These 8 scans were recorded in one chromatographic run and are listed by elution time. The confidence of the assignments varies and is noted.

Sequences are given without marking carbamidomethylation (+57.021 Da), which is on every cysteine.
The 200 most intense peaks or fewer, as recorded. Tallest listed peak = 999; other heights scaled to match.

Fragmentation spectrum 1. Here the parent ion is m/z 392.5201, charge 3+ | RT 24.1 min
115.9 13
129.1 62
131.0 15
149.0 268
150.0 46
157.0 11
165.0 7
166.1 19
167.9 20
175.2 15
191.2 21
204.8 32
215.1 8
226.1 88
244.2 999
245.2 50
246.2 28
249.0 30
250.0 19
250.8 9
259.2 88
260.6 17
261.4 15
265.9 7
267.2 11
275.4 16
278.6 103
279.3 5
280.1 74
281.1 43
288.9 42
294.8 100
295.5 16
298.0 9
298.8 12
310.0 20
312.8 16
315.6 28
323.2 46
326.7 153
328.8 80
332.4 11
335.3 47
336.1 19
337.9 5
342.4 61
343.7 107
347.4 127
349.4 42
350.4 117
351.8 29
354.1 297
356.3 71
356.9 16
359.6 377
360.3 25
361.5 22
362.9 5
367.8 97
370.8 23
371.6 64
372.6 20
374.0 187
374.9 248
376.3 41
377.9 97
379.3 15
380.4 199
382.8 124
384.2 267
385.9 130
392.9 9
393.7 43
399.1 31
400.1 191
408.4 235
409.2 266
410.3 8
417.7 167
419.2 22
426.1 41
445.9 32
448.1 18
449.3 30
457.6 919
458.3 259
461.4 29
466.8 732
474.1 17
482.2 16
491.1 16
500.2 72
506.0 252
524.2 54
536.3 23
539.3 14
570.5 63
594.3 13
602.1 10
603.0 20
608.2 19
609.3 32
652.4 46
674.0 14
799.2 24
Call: ERGT(+79.97)PPVDPK
Match confidence: 99%
Matched peaks: 244.2 = y(2) | 278.6 = y(5)++ | 326.7 = y(6)++ | 342.4 = y(3)-NH3 | 408.4 = y(7)-H2O++ | 445.9 = y(8)++ | 652.4 = y(6)

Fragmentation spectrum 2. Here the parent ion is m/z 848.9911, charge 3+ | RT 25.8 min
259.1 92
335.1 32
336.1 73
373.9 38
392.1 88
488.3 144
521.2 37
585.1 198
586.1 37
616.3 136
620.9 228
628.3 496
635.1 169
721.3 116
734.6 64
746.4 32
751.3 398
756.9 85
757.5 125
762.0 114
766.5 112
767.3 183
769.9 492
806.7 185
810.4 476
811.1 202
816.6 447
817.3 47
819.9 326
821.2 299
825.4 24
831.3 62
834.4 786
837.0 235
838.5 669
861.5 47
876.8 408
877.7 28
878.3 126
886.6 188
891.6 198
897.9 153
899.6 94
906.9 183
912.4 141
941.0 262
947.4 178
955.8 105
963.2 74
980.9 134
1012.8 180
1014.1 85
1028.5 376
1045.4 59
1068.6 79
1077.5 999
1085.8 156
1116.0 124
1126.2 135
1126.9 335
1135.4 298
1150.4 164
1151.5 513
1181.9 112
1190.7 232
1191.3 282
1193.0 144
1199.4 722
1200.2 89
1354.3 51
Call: ADRLEGDRSEGS(+79.97)GQENENEDEE
Match confidence: 70%
Other candidates: ADRLEGDRS(+79.97)EGSGQENENEDEE [25%]
The doubt is over which residue is modified.
Matched peaks under the best match: 259.1 = y(2)-H2O | 392.1 = y(3) | 521.2 = y(4) | 628.3 = b(12)-H3PO4++ | 635.1 = y(5) | 746.4 = y(6)-H2O | 757.5 = b(7) | 769.9 = b(14)++ | 816.6 = precursor-H3PO4+++ | 834.4 = b(15)++ | 878.3 = y(7) | 891.6 = b(16)++ | 906.9 = b(17)-H3PO4++ | 955.8 = b(17)++ | 980.9 = y(17)++ | 1012.8 = b(18)++ | 1028.5 = b(19)-H3PO4++ | 1045.4 = y(18)++ | 1068.6 = b(19)-H2O++ | 1077.5 = b(19)++ | 1085.8 = b(20)-H3PO4++ | 1135.4 = y(9) | 1150.4 = b(21)-H3PO4++ | 1190.7 = b(21)-H2O++ | 1199.4 = b(21)++

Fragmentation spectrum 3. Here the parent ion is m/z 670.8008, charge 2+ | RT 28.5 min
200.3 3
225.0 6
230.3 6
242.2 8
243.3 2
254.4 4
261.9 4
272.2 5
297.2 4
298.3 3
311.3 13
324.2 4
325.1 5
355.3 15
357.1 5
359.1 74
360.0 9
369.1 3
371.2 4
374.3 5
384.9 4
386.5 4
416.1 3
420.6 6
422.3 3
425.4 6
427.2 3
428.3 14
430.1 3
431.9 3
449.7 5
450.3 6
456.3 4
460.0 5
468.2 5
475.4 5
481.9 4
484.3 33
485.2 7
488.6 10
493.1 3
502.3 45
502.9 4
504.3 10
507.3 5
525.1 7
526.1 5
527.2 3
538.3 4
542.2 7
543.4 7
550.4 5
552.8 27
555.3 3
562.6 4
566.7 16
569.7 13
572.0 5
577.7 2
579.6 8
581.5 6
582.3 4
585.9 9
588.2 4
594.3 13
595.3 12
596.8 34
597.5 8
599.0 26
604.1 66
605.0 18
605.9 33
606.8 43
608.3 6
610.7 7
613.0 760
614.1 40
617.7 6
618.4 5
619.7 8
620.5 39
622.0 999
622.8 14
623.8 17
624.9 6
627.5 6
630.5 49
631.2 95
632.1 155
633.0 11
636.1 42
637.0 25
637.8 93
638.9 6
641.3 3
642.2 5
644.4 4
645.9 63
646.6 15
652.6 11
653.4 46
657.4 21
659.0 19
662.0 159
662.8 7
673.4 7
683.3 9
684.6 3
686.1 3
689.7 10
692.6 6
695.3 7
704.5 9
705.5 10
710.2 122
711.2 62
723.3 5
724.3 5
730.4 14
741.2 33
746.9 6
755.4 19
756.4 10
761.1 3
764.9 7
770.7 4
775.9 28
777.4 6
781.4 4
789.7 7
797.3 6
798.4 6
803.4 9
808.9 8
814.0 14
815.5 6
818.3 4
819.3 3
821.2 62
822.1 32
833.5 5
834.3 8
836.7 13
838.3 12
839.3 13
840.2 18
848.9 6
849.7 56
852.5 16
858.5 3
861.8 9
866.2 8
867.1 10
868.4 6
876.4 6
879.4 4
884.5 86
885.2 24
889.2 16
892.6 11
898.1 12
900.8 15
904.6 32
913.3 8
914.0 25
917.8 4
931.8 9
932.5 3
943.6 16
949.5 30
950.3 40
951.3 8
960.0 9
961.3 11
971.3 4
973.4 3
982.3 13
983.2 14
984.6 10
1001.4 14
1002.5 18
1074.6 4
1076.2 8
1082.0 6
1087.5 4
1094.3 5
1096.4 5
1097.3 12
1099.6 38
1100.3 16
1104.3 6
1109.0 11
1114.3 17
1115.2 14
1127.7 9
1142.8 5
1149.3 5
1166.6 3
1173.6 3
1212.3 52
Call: KLMEEPSS(+79.97)PSR
Match confidence: 85%
Other candidates: KLMEEPS(+79.97)SPSR [10%]
The doubt is over which residue is modified.
Matched peaks under the best match: 359.1 = y(3) | 360.0 = y(3) M+1 | 484.3 = b(4)-H2O | 485.2 = b(4)-H2O M+1 | 502.3 = b(4) | 606.8 = y(10)++ | 613.0 = y(5) | 622.0 = precursor-H3PO4++ | 631.2 = b(5) | 662.0 = precursor-H2O++ | 710.2 = y(6) | 741.2 = y(7)-H3PO4 | 821.2 = y(7)-H2O | 822.1 = y(7)-H2O M+1 | 884.5 = b(8)-H3PO4 | 950.3 = y(8)-H2O | 951.3 = y(8)-H2O M+1 | 1212.3 = y(10)

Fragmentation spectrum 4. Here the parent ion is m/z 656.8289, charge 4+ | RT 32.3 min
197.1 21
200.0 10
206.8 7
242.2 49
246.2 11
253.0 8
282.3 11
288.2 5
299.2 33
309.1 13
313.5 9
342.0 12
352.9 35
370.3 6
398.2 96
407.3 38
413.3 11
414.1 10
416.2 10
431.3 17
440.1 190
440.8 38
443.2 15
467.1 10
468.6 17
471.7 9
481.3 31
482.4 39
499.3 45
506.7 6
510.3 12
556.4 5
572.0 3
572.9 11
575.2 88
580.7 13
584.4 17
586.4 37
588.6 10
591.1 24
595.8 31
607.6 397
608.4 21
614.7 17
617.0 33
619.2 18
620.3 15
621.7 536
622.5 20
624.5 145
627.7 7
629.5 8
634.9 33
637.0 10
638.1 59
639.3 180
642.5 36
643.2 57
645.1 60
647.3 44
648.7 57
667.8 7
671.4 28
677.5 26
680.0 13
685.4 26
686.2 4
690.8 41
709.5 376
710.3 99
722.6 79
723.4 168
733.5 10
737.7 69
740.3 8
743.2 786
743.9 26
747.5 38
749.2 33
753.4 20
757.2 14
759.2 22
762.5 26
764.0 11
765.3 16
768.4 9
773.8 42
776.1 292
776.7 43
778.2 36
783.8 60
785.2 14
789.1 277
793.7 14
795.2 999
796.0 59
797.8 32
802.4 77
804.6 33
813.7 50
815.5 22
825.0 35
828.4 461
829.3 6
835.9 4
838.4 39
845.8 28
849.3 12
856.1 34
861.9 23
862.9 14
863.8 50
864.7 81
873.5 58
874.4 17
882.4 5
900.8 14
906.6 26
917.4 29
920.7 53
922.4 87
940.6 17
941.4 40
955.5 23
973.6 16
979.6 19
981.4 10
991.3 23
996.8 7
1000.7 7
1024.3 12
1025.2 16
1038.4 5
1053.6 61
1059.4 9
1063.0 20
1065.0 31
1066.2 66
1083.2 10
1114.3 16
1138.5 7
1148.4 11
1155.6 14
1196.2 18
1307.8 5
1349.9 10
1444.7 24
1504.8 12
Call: AAVGVTGNDITT(+79.97)PPNKEPPPSPEKK
Match confidence: 65%
Other candidates: AAVGVTGNDIT(+79.97)TPPNKEPPPSPEKK [35%]
The doubt is over which residue is modified.
Matched peaks under the best match: 242.2 = b(3) | 299.2 = b(4) | 398.2 = b(5) | 440.1 = y(8)++ | 481.3 = b(6)-H2O | 499.3 = b(6) | 639.3 = b(13)++ or b(14)-H3PO4++ | 685.4 = y(6) | 709.5 = y(19)+++ | 723.4 = y(13)++ | 743.2 = y(20)+++ | 776.1 = y(21)+++ | 789.1 = y(22)-H2O+++ | 795.2 = y(22)+++ | 813.7 = y(14)++ | 828.4 = y(23)+++ | 920.7 = y(16)++ | 922.4 = b(18)++ | 1065.0 = y(20)-H3PO4++ | 1444.7 = y(13)

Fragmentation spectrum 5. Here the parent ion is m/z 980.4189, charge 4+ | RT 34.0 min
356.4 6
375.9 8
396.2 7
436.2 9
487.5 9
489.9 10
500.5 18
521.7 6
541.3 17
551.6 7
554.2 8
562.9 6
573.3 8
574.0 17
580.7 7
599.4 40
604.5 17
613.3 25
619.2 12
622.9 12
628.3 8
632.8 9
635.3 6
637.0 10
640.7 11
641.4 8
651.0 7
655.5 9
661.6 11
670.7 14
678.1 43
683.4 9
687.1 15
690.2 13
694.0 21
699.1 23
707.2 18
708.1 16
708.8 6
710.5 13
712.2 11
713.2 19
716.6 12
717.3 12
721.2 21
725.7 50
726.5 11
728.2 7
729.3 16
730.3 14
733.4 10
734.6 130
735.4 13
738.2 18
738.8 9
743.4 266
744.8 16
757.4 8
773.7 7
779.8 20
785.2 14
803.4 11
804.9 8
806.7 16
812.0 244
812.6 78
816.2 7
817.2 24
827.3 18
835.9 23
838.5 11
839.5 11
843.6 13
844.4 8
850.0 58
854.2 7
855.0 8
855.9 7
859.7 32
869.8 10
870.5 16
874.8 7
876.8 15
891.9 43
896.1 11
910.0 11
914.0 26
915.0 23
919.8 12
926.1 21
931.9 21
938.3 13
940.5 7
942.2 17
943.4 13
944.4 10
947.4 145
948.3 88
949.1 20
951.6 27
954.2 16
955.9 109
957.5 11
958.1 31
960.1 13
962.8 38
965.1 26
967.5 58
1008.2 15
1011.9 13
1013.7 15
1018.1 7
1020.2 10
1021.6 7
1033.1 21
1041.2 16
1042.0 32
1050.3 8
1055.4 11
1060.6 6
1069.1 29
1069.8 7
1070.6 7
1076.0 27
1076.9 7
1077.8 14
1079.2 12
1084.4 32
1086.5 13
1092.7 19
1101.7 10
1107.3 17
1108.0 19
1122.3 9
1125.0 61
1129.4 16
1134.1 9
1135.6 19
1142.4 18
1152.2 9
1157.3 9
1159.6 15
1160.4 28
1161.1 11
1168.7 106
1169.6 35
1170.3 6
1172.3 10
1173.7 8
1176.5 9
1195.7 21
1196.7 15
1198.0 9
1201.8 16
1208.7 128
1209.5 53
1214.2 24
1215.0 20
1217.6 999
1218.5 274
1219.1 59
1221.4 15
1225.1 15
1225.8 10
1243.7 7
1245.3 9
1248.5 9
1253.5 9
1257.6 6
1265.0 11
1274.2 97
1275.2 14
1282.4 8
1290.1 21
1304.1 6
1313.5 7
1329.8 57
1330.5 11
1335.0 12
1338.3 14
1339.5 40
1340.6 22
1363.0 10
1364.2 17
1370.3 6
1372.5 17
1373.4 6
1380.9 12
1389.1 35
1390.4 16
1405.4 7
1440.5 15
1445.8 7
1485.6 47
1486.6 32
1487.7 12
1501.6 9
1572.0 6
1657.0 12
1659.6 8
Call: GKQADVADQQTTELPAENGETENQS(+79.97)PAS(+79.97)EEEKEAK
Match confidence: 80%
Other candidates: GKQADVADQQTTELPAENGET(+79.97)ENQS(+79.97)PASEEEKEAK [15%]
The doubt is over which residue is modified.
Matched peaks under the best match: 734.6 = b(14)-H2O++ | 743.4 = b(14)++ | 812.0 = y(21)+++ | 891.9 = b(17)++ | 955.9 = precursor-H3PO4++++ | 962.8 = y(17)-H3PO4++ | 1033.1 = b(20)-H2O++ | 1042.0 = b(20)++ | 1069.1 = y(18)++ | 1084.4 = y(19)-H3PO4++ | 1168.7 = y(21)-H3PO4++ | 1208.7 = y(21)-H2O++ | 1214.2 = b(23)++ | 1217.6 = y(21)++ | 1274.2 = y(22)++ | 1389.1 = y(24)++ | 1485.6 = b(14) | 1486.6 = b(14) M+1

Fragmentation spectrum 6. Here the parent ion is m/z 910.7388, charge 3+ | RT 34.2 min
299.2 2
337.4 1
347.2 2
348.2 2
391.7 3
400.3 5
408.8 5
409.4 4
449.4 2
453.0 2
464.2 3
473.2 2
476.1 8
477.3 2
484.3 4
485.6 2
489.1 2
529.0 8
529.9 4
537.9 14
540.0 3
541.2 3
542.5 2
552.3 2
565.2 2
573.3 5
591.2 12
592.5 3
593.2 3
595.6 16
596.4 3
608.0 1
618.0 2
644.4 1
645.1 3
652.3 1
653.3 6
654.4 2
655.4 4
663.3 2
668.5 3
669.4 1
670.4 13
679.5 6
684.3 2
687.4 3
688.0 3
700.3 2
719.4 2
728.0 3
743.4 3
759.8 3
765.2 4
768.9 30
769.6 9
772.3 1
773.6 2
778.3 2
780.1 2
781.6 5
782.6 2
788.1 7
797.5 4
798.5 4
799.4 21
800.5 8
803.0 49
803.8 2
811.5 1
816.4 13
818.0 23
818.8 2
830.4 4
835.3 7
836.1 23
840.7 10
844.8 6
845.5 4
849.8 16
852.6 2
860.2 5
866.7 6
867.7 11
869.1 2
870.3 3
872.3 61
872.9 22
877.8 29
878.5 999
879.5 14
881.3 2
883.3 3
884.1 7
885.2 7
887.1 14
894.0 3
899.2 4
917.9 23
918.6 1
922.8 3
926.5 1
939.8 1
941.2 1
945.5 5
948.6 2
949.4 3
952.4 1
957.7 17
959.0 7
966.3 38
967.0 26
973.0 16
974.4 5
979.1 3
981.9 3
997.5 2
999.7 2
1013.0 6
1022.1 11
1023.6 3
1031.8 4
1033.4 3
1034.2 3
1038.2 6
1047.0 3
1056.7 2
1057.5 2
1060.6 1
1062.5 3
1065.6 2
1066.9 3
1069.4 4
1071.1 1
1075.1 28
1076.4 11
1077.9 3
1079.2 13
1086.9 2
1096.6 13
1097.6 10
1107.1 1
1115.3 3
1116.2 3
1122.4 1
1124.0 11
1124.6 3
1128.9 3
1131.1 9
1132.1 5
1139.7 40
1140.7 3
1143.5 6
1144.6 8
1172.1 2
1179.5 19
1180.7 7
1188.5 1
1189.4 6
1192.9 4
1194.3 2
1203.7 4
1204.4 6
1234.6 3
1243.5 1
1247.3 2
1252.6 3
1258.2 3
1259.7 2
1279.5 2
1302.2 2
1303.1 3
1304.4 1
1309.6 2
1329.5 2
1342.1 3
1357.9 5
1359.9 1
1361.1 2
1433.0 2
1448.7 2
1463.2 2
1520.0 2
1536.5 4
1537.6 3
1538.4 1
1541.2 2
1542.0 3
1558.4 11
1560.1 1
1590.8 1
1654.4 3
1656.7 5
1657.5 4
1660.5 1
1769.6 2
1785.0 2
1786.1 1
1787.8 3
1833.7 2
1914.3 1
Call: LLKEGEEPTVYS(+79.97)DDEEPKDETAR
Match confidence: 95%
Matched peaks: 768.9 = y(13)-H3PO4++ | 803.0 = y(21)-H3PO4+++ | 818.0 = y(13)++ | 872.9 = y(22)+++ | 878.5 = precursor-H3PO4+++ | 966.3 = y(16)++ | 1075.1 = y(19)-H3PO4++ | 1139.7 = y(20)-H3PO4++

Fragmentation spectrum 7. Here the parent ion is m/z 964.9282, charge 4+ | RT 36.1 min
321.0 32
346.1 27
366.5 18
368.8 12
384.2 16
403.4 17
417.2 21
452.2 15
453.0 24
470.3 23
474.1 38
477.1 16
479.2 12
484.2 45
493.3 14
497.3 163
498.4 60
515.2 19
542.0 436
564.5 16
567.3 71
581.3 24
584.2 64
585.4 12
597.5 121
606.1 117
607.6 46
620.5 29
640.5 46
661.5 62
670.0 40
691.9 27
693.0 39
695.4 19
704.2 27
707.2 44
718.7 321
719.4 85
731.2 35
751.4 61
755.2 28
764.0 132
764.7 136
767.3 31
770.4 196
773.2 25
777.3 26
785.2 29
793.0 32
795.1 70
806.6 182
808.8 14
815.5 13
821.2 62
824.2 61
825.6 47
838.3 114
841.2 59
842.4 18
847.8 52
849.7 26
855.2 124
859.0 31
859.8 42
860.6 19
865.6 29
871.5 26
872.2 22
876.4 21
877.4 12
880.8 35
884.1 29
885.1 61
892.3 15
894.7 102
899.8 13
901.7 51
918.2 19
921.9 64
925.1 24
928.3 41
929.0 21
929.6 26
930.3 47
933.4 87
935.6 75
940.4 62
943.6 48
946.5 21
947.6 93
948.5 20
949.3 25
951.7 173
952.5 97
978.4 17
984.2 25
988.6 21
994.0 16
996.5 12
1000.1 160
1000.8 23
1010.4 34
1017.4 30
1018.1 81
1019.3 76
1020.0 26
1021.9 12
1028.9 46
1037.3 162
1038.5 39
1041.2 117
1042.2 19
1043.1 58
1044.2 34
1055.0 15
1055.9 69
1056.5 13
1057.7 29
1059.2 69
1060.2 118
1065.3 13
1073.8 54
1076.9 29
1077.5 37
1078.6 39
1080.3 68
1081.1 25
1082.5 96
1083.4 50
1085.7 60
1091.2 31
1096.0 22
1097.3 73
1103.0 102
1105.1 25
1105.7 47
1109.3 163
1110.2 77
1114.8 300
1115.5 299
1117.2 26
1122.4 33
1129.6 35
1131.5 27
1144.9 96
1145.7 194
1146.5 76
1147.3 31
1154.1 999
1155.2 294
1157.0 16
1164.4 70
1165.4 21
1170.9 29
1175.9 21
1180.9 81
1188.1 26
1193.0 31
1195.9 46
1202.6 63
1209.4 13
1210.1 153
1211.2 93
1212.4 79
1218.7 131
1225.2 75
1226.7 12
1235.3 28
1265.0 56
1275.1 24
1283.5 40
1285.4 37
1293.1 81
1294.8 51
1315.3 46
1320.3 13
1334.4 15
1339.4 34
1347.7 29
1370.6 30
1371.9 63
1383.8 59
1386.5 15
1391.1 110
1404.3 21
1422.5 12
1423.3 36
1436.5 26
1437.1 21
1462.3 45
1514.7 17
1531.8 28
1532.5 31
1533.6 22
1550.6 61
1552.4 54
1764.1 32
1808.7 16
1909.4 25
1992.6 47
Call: EGTNLSQESMSEEQPTATASENVPEQPPDS(+79.97)PPHKK
Match confidence: 99%
Matched peaks: 497.3 = b(5)-H2O | 498.4 = b(5)-H2O M+1 | 542.0 = y(9)++ | 718.7 = y(12)++ | 933.4 = y(16)++ | 946.5 = b(9) | 1000.1 = y(27)+++ | 1037.3 = y(28)-H2O+++ | 1077.5 = b(10) | 1082.5 = y(9) | 1083.4 = y(9) M+1 | 1114.8 = y(30)+++ | 1144.9 = y(21)-H2O++ | 1154.1 = y(21)++ | 1164.4 = b(11) | 1165.4 = b(11) M+1 | 1391.1 = y(25)++ | 1550.6 = b(14)

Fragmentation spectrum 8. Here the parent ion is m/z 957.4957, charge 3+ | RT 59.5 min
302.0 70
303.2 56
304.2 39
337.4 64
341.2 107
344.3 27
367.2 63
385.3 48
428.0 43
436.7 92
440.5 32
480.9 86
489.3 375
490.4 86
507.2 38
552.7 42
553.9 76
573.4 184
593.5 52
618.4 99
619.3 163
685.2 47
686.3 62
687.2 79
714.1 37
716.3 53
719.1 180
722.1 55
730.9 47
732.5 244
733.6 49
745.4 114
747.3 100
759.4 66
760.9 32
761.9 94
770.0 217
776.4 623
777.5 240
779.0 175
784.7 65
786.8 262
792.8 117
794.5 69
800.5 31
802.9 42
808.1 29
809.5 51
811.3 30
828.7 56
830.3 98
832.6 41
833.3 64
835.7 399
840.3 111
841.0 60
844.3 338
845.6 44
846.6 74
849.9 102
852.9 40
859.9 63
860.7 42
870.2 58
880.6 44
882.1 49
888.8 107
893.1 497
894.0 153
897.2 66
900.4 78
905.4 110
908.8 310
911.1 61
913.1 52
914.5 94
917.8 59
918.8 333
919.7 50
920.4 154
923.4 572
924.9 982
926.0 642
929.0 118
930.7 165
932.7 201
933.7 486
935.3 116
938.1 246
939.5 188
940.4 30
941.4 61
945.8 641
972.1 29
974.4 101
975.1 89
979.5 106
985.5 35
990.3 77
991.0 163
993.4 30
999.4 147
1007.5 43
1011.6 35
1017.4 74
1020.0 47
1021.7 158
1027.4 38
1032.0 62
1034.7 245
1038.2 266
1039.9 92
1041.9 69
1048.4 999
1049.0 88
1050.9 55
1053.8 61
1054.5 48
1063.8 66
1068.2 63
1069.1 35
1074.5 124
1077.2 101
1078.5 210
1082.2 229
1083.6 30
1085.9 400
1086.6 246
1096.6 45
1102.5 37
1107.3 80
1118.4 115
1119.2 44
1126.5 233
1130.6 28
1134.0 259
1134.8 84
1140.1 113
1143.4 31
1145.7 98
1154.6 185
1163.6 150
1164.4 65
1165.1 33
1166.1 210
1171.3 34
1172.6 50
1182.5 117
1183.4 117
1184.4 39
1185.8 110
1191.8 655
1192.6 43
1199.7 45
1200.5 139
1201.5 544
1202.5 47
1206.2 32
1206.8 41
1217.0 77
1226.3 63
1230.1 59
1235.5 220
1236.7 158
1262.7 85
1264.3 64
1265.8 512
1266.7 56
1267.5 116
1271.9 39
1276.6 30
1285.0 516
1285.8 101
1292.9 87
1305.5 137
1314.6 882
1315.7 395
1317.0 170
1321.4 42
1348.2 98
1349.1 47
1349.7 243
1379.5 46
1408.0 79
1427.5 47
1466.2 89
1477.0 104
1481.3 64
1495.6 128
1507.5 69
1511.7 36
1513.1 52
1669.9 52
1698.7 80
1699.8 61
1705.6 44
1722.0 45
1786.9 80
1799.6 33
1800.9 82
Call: NKPLS(+79.97)PIKLTPTSVLDYFGTESVQR
Match confidence: 95%
Matched peaks: 303.2 = y(2) | 489.3 = y(4) | 490.4 = y(4) M+1 | 618.4 = y(5) | 619.3 = b(6)-H3PO4 | 732.5 = b(7)-H3PO4 | 733.6 = b(7)-H3PO4 M+1 | 770.0 = b(14)-H2O++ | 776.4 = y(7) | 777.5 = y(7) M+1 | 779.0 = b(14)++ | 786.8 = b(15)-H3PO4++ | 830.3 = b(7) | 835.7 = b(15)++ | 844.3 = b(16)-H3PO4++ or y(23)-H3PO4+++ | 849.9 = y(15)++ | 893.1 = b(16)++ | 905.4 = y(8)-H2O | 923.4 = y(8) | 924.9 = precursor-H3PO4+++ | 974.4 = b(17)++ | 999.4 = b(18)-H3PO4++ | 1048.4 = b(18)++ | 1086.6 = y(9) | 1126.5 = y(20)++ | 1154.6 = b(10)-H2O | 1172.6 = b(10) | 1191.8 = b(21)++ | 1201.5 = y(10) | 1202.5 = y(10) M+1 | 1235.5 = b(22)++ or b(23)-H3PO4++ | 1265.8 = y(23)-H3PO4++ or y(22)++ | 1285.0 = b(23)++ | 1314.6 = y(11) | 1315.7 = y(11) M+1 | 1669.9 = b(15) | 1698.7 = y(15) | 1699.8 = y(15) M+1

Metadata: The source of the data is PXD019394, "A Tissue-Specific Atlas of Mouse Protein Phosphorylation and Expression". Derived from Mus musculus. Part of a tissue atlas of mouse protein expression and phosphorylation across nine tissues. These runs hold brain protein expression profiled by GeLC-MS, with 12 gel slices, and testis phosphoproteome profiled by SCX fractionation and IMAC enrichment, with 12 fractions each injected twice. Cleaved with trypsin. Acquired on LTQ Orbitrap with CID. The fragment scans are low resolution (about ±0.5 m/z).